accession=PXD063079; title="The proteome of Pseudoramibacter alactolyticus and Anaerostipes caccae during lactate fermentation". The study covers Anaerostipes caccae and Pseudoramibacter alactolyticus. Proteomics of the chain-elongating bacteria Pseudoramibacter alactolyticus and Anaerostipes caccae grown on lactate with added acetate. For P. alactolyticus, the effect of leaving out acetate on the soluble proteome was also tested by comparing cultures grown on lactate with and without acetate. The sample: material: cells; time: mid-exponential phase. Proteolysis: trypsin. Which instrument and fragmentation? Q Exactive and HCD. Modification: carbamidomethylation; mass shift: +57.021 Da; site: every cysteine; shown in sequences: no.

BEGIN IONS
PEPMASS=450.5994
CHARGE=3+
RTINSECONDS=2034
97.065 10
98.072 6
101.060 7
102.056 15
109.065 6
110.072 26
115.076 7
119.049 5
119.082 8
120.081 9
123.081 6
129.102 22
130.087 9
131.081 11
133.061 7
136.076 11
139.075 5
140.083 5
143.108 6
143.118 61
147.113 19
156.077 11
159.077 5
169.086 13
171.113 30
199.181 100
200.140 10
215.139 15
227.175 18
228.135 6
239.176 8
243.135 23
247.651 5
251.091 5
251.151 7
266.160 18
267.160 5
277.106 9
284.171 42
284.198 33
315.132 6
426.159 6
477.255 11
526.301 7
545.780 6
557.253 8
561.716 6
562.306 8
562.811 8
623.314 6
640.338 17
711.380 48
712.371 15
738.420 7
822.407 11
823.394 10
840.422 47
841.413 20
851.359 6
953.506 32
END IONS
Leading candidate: IIGLLEANEIHK, probability 99%
Modifications: none
Calculated mass: 1348.7715 Da
Mass error: +3.6 ppm
Matched intensity: 71%
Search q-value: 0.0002
Organism: Anaerostipes caccae
Order not shown by the fragments: E9-I10
Peak labels: 147.113 = y1 | 284.171 = y2 | 526.301 = y4 | 640.338 = y5 | 711.380 = y6 | 840.422 = y7 | 953.506 = y8 | 477.255 = y8^2 | 562.306 = y10^2 | 227.175 = b2 | 284.198 = b3 | 129.102 = y1-H2O | 130.087 = y1-NH3 | 266.160 = y2-H2O | 623.314 = y5-NH3 | 822.407 = y7-H2O | 823.394 = y7-NH3 | 199.181 = a2 | 143.118 = internal IG-CO | 171.113 = internal IG | 215.139 = internal LE-CO | 243.135 = internal LE | 251.151 = internal IH | 315.132 = internal EAN | 102.056 = Imm-E | 110.072 = Imm-H | 562.811 = y10^2+i